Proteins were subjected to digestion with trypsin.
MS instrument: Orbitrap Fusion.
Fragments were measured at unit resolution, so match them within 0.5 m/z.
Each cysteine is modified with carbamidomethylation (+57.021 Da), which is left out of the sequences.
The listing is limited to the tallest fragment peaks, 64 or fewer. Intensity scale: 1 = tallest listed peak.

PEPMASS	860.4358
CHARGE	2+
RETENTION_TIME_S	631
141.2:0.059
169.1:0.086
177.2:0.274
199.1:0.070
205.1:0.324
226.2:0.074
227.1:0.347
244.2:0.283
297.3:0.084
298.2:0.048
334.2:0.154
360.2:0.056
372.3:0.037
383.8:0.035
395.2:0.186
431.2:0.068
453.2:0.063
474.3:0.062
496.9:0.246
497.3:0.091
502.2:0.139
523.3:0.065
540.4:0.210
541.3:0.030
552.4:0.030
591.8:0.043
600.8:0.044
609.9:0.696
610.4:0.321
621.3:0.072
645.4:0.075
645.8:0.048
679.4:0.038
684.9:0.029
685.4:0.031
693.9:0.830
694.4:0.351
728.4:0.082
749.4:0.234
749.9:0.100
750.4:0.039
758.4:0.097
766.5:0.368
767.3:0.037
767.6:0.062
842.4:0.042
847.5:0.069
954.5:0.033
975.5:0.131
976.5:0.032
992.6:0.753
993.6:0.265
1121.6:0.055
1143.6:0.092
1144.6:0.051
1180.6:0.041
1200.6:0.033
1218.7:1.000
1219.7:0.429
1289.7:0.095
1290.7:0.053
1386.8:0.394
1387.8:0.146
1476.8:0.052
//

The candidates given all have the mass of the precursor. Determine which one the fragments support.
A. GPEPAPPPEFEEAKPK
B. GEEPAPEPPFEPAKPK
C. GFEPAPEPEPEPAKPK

The peptide is GFEPAPEPEPEPAKPK (C). Matches among the b and y ions: 3 for A, 6 for B and 22 for C.

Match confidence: 99%
Peak labels: a2 177.2; b2 205.1; y2-H2O 226.2; y2 244.2; b3 334.2; y3 372.3; b4 431.2; a5 474.3; y9^2+ 496.9; b5 502.2; y5-NH3 523.3; y5 540.4; y5 isotope 541.3; y10-H2O^2+ 552.4; y11^2+ 609.9; y12^2+ 645.4; y13-H2O^2+ 684.9; y13^2+ 693.9; b7 728.4; y7-NH3 or y14-H2O^2+ 749.4; y14^2+ 758.4; y7 766.5; y7 isotope 767.3; b9 954.5; y9-NH3 975.5; y9-NH3 isotope 976.5; y9 992.6; y9 isotope 993.6; y10 1121.6; b11 1180.6; y11-H2O 1200.6; y11 1218.7; y11 isotope 1219.7; y12 1289.7; y12 isotope 1290.7; y13 1386.8; y13 isotope 1387.8; b14 1476.8